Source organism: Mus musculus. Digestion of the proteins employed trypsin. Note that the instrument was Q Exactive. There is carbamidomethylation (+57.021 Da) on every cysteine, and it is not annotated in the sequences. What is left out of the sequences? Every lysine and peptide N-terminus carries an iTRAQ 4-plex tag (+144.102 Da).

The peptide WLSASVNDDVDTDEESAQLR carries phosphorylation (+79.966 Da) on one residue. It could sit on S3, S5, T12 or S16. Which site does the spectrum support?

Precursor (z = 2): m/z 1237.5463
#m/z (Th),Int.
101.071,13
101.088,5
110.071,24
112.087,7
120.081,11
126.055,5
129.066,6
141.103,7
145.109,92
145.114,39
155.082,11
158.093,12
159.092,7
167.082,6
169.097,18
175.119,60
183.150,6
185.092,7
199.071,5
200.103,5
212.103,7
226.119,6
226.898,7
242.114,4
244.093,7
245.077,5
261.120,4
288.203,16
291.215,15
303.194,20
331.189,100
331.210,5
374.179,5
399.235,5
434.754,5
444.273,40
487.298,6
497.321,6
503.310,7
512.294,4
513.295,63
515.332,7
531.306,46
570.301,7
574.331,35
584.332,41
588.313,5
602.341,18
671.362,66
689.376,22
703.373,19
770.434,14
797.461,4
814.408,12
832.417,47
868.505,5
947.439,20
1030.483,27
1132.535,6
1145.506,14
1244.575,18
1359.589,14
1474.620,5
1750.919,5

The site is T12: WLSASVNDDVDT(+79.97)DEESAQLR. Placement on T12 fits y5 at 574.331, y7 at 832.417 and y8 at 947.439; placement on S16 does not. What is seen for b5 at 689.376 and b9 at 1132.535 fits T12 and does not fit S5. T12, not S3, is consistent with b3 at 531.306, b4 at 602.341 and b5 at 689.376.

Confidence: 99%
Peak assignments:
101.071	imm(Q)
112.087	imm(R-17)
145.109	cleaved tag
158.093	y1-17
159.092	imm(W)
175.119	y1
200.103	internal AQ
245.077	internal DE
288.203	y2
303.194	a1
331.189	b1
399.235	y3-17
444.273	b2
487.298	y4
503.310	a3
513.295	b3-18
531.306	b3
574.331	y5
584.332	b4-18
602.341	b4
671.362	b5-18
689.376	b5
703.373	y6
770.434	b6-18
814.408	y7-18
832.417	y7
947.439	y8
1030.483	y9-98
1132.535	b9
1145.506	y10-98
1244.575	y11-98
1474.620	y13-98